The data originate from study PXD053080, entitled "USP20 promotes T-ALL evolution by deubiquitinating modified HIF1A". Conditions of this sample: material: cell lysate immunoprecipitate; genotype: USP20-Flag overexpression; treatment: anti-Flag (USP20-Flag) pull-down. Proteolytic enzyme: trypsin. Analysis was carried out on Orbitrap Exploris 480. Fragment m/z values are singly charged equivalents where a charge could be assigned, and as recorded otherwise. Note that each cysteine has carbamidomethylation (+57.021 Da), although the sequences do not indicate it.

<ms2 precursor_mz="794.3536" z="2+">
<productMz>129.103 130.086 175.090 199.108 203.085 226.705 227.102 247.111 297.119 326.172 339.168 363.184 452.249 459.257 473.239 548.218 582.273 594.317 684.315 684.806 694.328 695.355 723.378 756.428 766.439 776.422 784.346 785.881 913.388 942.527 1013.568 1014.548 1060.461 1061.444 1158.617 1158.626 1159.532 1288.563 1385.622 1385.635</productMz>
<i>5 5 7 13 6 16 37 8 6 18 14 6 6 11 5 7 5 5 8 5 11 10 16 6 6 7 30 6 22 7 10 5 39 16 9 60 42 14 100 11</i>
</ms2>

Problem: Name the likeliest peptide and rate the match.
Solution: MAPEVFEGSNYSEK - confident, 99%

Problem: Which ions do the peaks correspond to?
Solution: y3 363.184; y7 784.346; y8 913.388; y9 1060.461; y10 1159.532; y11 1288.563; y12 1385.622; b2 203.085; y1-H2O 129.103; y1-NH3 130.086; y12-H2O++ 684.315; y12-NH3++ 684.806; a2 175.090; internal PE-CO 199.108; internal PE 227.102; internal PEV 326.172; internal PEVF 473.239

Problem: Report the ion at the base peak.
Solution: That's y12 at m/z 1385.622, in other words the last 12 residues (PEVFEGSNYSEK), charge 1+.

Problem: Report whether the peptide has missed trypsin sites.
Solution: The peptide contains none.